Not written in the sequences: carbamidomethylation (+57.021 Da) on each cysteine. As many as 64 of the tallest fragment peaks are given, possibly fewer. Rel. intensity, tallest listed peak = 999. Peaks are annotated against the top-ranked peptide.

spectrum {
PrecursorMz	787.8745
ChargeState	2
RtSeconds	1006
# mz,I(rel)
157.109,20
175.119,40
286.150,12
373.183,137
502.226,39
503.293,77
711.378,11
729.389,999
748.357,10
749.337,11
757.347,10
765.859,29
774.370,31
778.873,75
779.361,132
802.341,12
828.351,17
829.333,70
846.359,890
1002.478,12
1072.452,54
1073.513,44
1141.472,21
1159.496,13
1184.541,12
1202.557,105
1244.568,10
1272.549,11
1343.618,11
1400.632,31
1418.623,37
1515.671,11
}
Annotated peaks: y(1) +R 175.119, y(5) 503.293, y(7) +PE 729.389, y(10) +TGD 1002.478, y(11) +A 1073.513, y(12) +E 1202.557, y(14) +TD 1418.623, b(3) +RTD 373.183, b(4) +E 502.226, b(8) 846.359, b(10) +PE 1072.452, b(11) +S 1159.496, b(12) +L 1272.549, b(13) +A 1343.618, b(14) +G 1400.632, y(1)-H2O 157.109, y(3)-NH3 286.150, y(7)-H2O 711.378, y(12)-H2O 1184.541, b(8)-H2O 828.351, b(8)-NH3 829.333, b(11)-H2O 1141.472, a(12) 1244.568, p-H2O++ 778.873, p-NH3++ 779.361
Interpretation: RTDEATGDPESLAGR
Conf.: firm, 99%
Theoretical neutral mass: 1573.7332 Da | Precursor error: +0.8 ppm | Explained intensity: 96% | Bond coverage: 10 of 14 | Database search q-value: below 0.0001 | Protein: RNA helicase (SMACR_04342, A0A8S9A3V3) | Residues: 31-45 | Species: Sordaria macrospora | Order taken from the database: T2-D3, T6-D8, P9-E10

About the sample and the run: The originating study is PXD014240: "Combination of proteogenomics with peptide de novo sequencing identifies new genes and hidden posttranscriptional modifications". This one is from Sordaria macrospora. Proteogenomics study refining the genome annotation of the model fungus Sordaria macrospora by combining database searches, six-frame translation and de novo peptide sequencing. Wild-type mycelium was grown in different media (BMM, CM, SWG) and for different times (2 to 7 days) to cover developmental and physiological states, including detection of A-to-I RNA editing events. Sample conditions: strain: R19027 (wild type); genotype: wild type; genome: PRJNA391581; material: mycelium; time: 7 days; medium: BMM liquid medium; method: trypsin digestion, pH 8. Proteolysis: trypsin.